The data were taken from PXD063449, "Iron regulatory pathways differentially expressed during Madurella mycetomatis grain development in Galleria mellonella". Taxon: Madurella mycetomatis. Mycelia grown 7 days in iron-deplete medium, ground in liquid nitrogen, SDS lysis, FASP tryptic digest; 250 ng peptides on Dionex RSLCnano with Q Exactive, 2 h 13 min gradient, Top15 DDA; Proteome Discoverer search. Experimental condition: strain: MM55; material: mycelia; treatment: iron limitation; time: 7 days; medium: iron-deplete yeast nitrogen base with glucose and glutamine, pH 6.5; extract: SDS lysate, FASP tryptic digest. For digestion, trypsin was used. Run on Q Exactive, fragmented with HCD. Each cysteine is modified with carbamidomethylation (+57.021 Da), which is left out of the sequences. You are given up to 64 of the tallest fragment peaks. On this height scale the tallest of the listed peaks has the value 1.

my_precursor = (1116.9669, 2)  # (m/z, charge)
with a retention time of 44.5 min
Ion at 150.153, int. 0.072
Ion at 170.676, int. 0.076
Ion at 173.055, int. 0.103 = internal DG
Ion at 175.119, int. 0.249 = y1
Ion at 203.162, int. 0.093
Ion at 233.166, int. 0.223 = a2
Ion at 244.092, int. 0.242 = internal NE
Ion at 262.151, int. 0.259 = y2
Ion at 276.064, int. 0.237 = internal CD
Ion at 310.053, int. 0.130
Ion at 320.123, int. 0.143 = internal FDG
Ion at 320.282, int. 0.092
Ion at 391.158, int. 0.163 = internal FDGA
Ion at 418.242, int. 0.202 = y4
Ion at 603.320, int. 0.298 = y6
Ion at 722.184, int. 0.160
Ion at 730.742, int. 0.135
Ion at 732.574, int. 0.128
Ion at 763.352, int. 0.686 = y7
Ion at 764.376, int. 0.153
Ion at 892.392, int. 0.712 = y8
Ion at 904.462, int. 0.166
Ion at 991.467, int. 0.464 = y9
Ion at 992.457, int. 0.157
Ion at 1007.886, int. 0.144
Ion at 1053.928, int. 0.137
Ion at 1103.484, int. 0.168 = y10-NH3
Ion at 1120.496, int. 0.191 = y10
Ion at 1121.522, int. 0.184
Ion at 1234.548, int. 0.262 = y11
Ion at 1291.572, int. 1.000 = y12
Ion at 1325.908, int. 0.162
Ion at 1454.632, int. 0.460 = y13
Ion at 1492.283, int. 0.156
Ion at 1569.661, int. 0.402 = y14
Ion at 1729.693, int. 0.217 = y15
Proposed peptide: LFDGACDYGNEVECGQGVSR - very high
Modified residues: only the fixed ones
Molecular formula: C91H137N27O35S2
Calculated mass: 2231.9212 Da
Mass error: -0.9 ppm
Organism: Madurella mycetomatis
Precursor neutral mass: 2231.919 Da
Order taken from the database: L1-A5, G15-Q16, G17-V18